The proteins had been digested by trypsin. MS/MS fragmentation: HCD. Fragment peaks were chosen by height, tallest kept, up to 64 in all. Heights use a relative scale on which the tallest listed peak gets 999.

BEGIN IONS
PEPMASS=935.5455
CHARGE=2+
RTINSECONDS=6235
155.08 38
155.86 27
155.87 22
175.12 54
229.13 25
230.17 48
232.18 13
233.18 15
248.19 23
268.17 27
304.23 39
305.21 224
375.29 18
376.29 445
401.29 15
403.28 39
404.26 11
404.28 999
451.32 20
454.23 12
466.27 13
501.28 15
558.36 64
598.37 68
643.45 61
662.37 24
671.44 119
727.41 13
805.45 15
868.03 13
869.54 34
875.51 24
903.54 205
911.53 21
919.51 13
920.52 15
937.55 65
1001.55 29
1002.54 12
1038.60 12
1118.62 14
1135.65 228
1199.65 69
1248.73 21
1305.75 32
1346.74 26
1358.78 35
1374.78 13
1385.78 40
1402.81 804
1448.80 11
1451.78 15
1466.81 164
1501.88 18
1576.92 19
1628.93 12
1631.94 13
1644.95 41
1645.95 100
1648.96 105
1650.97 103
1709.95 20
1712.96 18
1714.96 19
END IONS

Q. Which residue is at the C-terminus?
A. The residue is arginine (R).

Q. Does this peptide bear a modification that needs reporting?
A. Yes, the peptide is modified: a TMTpro tag on the N-terminus and oxidation on M11.

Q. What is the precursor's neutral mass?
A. 1869.076 Da [(m/z − 1.00728) × 2].

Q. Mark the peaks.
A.
155.08  internal PG
175.12  y1
268.17  internal PGL
305.21  tag ion
376.29  a1
401.29  y3
404.28  b1
454.23  internal PIEN
466.27  internal PGLPT
501.28  y8^2
558.36  b3
598.37  y5-CH4SO
643.45  a4
662.37  y5
671.44  b4
727.41  y6-CH4SO
869.54  b6
903.54  precursor-CH4SO^2
937.55  y8-CH4SO
1001.55  y8
1038.60  y9-CH4SO
1135.65  y10-CH4SO
1199.65  y10
1248.73  y11-CH4SO
1305.75  y12-CH4SO
1402.81  y13-CH4SO
1448.80  y13-H2O
1451.78  b11-H2O
1466.81  y13

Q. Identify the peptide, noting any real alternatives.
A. (+304.21)-VPGLPTPIENM(+15.99)ILR
Probability correct: 0.99

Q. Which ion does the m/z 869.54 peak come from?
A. At m/z 869.54: b6, corresponding to the first 6 residues (VPGLPT), charge 1+.

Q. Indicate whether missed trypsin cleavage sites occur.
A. It has none.